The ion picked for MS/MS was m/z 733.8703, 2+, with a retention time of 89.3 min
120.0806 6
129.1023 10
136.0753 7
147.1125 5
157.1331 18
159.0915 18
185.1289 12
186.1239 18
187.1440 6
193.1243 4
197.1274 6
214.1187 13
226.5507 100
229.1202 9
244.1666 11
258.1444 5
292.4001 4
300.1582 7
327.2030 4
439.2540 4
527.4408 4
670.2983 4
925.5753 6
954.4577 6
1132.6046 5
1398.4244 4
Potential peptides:
  NVLWGDFYLDPK (strong)
Formula: C71H99N15O19 | Calculated mass: 1465.7242 Da | Mass error: +1.3 ppm | Share of listed intensity explained: 34% | Bond coverage: 5 of 11 | Protein: Ribosome assembly protein 1 (FOMPIDRAFT_1111715, S8EQH5) | Residues the ladder does not order: N1-V2, G5-D10
Assigned peaks: 120.0806 (imm. F) | 129.1023 (y1-H2O) | 136.0753 (imm. Y) | 147.1125 (y1) | 159.0915 (imm. W) | 186.1239 (a2) | 214.1187 (b2) | 244.1666 (y2) | 327.2030 (b3) | 954.4577 (y8)

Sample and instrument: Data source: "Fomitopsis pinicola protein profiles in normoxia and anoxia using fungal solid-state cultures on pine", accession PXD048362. Sample from Fomitopsis pinicola. The protease used was trypsin. Instrument of acquisition: Orbitrap Exploris 480.